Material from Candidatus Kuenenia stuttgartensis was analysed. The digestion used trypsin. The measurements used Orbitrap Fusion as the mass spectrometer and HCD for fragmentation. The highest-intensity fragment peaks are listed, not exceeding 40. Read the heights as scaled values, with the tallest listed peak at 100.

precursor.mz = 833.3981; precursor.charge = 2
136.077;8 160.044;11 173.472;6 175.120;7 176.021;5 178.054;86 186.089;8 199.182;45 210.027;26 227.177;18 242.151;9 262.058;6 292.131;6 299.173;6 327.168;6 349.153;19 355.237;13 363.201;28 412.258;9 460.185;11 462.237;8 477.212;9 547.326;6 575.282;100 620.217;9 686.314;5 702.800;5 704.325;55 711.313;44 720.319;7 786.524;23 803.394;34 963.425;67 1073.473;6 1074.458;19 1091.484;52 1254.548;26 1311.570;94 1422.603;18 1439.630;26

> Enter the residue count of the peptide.
The peptide has 14 residues.

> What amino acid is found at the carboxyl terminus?
R, that is, arginine.

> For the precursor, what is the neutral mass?
From (m/z − 1.00728) × 2 we get 1664.782 Da.

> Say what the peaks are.
175.120 → y1+
363.201 → y3+
575.282 → y5+
704.325 → y6+
803.394 → y7+
963.425 → y8+
1091.484 → y9+
1254.548 → y10+
1311.570 → y11+
1439.630 → y12+
720.319 → y12++
227.177 → b2+
355.237 → b3+
412.258 → b4+
686.314 → y6-H2O+
1073.473 → y9-H2O+
1074.458 → y9-NH3+
1422.603 → y12-NH3+
711.313 → y12-H2O++
199.182 → a2+
186.089 → internal-QG
242.151 → internal-IQ
292.131 → internal-YQ
299.173 → internal-IQG
349.153 → internal-QGY
462.237 → internal-IQGY
477.212 → internal-QGYQ
136.077 → imm Y

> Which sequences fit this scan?
IIQGYQC[Carbamidomethyl]VEPDSTR [0.99]

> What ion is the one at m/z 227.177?
m/z: 227.177 | Ion: b2+ | Description: the first 2 residues (II), charge 1+

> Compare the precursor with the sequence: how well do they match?
The m/z calculates to 833.3987, so the error is -0.7 ppm.

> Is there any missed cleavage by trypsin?
Count: 0.